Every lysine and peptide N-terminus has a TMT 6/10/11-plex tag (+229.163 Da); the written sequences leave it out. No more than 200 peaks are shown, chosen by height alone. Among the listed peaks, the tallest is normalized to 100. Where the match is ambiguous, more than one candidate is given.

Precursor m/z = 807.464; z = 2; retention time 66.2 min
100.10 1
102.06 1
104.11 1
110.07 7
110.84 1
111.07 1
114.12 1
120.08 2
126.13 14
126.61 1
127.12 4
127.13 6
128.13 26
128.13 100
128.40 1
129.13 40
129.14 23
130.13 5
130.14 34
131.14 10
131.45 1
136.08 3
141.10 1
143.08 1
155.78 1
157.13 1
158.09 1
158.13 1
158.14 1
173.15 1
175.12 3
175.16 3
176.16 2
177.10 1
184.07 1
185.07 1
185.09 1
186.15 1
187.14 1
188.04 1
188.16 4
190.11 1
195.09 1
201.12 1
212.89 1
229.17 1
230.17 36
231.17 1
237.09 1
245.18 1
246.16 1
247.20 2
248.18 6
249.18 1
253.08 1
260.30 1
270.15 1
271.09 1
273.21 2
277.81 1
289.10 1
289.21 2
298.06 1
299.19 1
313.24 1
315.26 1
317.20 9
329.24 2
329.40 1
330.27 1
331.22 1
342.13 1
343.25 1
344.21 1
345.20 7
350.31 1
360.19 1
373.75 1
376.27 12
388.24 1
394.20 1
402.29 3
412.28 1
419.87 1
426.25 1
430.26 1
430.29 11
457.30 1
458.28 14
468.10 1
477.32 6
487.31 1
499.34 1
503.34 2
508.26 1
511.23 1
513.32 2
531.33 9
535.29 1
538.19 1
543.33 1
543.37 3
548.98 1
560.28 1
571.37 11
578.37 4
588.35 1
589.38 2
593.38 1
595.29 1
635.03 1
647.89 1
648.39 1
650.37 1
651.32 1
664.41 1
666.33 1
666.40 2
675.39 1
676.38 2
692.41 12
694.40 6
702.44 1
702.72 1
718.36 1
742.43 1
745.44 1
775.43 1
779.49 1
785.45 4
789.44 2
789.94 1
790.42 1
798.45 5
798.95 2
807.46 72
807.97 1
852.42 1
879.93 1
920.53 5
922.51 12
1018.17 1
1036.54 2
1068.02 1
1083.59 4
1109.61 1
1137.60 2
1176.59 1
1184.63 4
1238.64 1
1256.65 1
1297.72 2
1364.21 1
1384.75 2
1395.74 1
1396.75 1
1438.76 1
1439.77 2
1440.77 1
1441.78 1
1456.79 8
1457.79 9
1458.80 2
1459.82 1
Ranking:
  SLTYLDNTTK	99%
Formula: C66[13C]8H122N14[15N]2O23 | Bonds covered: 8 of 9 | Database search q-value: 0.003 | Species: Plasmodium falciparum | Measured neutral mass: 1612.913 Da | Specificity: one end was not made by the enzyme
Fragment matches: y1 (376.27) | y2 (477.32) | y3 (578.37) | y4 (692.41) | y6 (920.53) | y7 (1083.59) | y8 (1184.63) | y9 (1297.72) | b1 (317.20) | b2 (430.29) | b3 (531.33) | b4 (694.40) | b6 (922.51) | b7 (1036.54) | b8 (1137.60) | b9 (1238.64) | y4-NH3 (675.39) | y5-NH3 (790.42) | b2-H2O (412.28) | b3-H2O (513.32) | b4-H2O (676.38) | a1 (289.21) | a2 (402.29) | a3 (503.34) | a4 (666.40) | a8 (1109.61) | precursor-H2O²⁺ (798.45) | precursor²⁺ (807.46) | imm(Y) (136.08) | tag ion (230.17) | reporter ion (126.13) | reporter ion (127.12) | reporter ion (127.13) | reporter ion (128.13) | reporter ion (128.13) | reporter ion (129.13) | reporter ion (129.14) | reporter ion (130.13) | reporter ion (130.14) | reporter ion (131.14) | tag ion+i (231.17)

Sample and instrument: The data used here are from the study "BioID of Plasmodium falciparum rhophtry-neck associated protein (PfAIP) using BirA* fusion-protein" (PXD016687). Sample organism: Plasmodium falciparum. Experimental condition: material: schizont-infected erythrocytes; genotype: PfAIP-2xFKBP-GFP with mCherry-FRB-BirA* ligase; extract: streptavidin enrichment of biotinylated proteins; method: TMT labelling, nanoLC-MS/MS Q Exactive Plus, positive DDA; mixed samples: rapalog-treated and untreated. The sample was digested using trypsin.